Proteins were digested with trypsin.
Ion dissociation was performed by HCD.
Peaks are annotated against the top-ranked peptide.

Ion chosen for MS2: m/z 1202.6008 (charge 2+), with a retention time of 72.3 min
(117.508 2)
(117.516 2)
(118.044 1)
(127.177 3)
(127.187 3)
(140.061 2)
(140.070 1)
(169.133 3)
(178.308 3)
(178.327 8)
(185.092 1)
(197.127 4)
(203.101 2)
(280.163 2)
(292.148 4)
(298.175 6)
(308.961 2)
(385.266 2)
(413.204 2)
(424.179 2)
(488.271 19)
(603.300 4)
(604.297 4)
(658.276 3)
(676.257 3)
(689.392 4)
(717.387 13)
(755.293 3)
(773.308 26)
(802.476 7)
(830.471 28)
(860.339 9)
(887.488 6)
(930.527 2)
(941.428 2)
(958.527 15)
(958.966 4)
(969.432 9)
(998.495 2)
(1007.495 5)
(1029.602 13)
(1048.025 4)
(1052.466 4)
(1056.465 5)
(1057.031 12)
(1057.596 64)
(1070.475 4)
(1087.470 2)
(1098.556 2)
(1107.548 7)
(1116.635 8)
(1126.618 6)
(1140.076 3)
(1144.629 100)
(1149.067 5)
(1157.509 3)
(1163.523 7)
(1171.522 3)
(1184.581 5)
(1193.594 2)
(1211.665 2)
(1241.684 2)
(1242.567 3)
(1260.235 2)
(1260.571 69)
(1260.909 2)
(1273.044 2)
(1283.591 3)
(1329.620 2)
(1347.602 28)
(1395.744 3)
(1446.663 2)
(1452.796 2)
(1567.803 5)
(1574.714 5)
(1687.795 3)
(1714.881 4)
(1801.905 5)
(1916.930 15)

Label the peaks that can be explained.
PV-CO internal 169.133; SP internal 185.092; PV internal 197.127; TT internal 203.101; PVT-H2O internal 280.163; y3 292.148; PVT internal 298.175; DPVT internal 413.204; PPGGD internal 424.179; y5 488.271; y6 603.300; b6 604.297; a7 689.392; b7 717.387; a8 802.476; b8 830.471; b9 887.488; b10 958.527; b20++ 958.966; b21-H2O++ 998.495; b21++ 1007.495; a11 1029.602; b22-H2O++ 1048.025; b22++ 1057.031; b11 1057.596; b23-H2O++ 1098.556; b23++ 1107.548; a12 1116.635; b12-H2O 1126.618; b12 1144.629; b24-H2O++ 1149.067; y12 1163.523; prec-H2O++ 1193.594; b13 1241.684; y13-H2O 1242.567; y13 1260.571; y14 1347.602; b15 1395.744; y15 1446.663; b16 1452.796; b17 1567.803; y17 1574.714; y18 1687.795; b18 1714.881; b19 1801.905; b20 1916.930

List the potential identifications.
1. RTGSTTIIGAVSPPGGDFSDPVTTA	99%

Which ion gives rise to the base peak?
For m/z 1144.629, the assignment is b12: the first 12 residues (RTGSTTIIGAVS), charge 1+.

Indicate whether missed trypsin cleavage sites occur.
Yes, 1; the enzyme did not cut after R1.

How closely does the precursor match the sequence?
The m/z should be 1202.6032 in theory, so the error is -2.0 ppm.

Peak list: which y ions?
y3, y5, y6, y12, y13, y14, y15, y17 and y18.